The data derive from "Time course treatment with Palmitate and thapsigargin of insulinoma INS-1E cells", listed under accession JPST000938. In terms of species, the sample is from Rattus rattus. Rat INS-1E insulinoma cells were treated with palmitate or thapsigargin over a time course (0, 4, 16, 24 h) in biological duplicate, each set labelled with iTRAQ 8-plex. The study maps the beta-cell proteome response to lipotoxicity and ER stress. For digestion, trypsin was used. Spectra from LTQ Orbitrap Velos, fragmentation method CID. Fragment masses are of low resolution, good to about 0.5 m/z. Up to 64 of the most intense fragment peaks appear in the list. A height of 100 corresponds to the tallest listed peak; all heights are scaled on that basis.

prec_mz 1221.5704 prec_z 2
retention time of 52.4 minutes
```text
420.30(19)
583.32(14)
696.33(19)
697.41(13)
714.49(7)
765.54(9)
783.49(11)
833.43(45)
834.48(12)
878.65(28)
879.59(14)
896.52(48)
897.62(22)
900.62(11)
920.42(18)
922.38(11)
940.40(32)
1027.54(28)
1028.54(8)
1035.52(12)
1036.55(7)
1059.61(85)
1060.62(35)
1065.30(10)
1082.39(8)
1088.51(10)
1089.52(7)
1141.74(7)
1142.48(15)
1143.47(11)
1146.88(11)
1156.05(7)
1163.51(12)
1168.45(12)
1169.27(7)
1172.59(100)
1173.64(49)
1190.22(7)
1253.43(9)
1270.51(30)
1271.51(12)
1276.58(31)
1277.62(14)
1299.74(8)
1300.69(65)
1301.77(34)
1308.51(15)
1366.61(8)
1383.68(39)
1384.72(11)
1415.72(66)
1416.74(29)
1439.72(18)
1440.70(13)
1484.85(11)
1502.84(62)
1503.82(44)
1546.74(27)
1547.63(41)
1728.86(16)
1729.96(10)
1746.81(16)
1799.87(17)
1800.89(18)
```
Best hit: unidentified
Observed mass: 2441.126 Da